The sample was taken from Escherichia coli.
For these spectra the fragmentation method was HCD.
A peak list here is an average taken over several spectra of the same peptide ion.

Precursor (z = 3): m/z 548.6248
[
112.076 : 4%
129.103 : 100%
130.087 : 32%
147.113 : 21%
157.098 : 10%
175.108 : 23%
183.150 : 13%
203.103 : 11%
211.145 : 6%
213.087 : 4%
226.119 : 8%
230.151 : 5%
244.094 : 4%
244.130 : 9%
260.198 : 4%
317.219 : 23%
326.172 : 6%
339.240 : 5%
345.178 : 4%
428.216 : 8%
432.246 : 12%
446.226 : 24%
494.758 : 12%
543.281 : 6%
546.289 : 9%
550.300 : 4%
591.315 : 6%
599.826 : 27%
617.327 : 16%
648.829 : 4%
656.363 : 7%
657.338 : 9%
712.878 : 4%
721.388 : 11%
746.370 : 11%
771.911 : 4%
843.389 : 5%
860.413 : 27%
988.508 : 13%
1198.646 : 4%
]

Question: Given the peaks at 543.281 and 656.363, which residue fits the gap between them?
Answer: Delta = 113.082; match: leucine or isoleucine (L/I) (residue mass 113.084).

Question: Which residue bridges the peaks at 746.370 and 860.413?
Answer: Observed difference: 114.043. Matching residue: asparagine (N). Residue mass: 114.043.

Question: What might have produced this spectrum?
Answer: TTKDPIKNEANN(+0.98)GLK (confident, 98%)

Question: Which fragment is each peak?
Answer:
y1-H2O 129.103
y1-NH3 130.087
y1 147.113
b3-H2O++ 157.098
a2 175.108
int. PI-CO 183.150
b2 203.103
int. PI 211.145
int. DP 213.087
int. TK 230.151
int. NE 244.094
int. KD 244.130
y2 260.198
y3 317.219
int. DPI 326.172
int. PIK 339.240
int. TKD 345.178
b4-H2O 428.216
y4 432.246
b4 446.226
y9++ 494.758
b5 543.281
y5 546.289
y11-NH3++ 591.315
y11++ 599.826
y6 617.327
y12-NH3++ 648.829
b6 656.363
y12++ 657.338
y13-NH3++ 712.878
y13++ 721.388
y7 746.370
y14++ 771.911
y8-NH3 843.389
y8 860.413
y9 988.508
y11 1198.646

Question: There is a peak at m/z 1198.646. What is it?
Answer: Ion y11 is the peak at m/z 1198.646: the last 11 residues (PIKNEANNGLK), charge 1+.